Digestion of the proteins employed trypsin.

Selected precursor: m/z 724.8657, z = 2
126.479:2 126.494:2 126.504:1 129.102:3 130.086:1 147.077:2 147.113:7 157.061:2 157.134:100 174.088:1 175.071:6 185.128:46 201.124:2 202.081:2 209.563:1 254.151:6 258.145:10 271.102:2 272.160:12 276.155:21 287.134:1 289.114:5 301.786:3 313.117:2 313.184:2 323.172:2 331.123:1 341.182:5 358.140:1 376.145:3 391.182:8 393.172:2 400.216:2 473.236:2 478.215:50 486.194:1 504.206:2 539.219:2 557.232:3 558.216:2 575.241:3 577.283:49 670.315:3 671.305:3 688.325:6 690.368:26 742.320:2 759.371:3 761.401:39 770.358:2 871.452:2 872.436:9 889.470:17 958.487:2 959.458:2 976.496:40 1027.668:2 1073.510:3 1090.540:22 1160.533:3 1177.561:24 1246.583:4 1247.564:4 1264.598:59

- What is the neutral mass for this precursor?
  A neutral mass of 1447.717 Da follows from (m/z − 1.00728) × 2.

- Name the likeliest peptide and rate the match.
  AISSNSQAIVSDEK - near certain, 99%

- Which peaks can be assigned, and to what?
  a2: 157.13
y12: 1264.60
y4: 478.22
y5: 577.28
b2: 185.13
y9: 976.50
y7: 761.40
y6: 690.37
y11: 1177.56
y10: 1090.54
y2: 276.16
y8: 889.47
b3: 272.16
y2-H2O: 258.15
b9: 872.44
y3: 391.18
y1: 147.11
b7: 688.33
internal SS: 175.07
b3-H2O: 254.15
b4-H2O: 341.18
internal SSN: 289.11
y12-NH3: 1247.56
y12-H2O: 1246.58
b7-NH3: 671.31
b8: 759.37
y11-NH3: 1160.53
y1-H2O: 129.10
y10-NH3: 1073.51
internal SSNS: 376.15
b7-H2O: 670.32
y8-H2O: 871.45
internal SN: 202.08
y9-NH3: 959.46
internal SS-CO: 147.08
internal SSN-H2O: 271.10
internal SS-H2O: 157.06
b5: 473.24
y9-H2O: 958.49
internal SQAI: 400.22
internal IS: 201.12
y1-NH3: 130.09
internal SQA: 287.13
internal SN-CO: 174.09

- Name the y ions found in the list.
  y1, y2, y3, y4, y5, y6, y7, y8, y9, y10, y11 and y12.

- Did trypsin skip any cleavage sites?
  No missed cleavages.

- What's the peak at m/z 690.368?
  The ion y6 accounts for m/z 690.368: the last 6 residues (IVSDEK), charge 1+.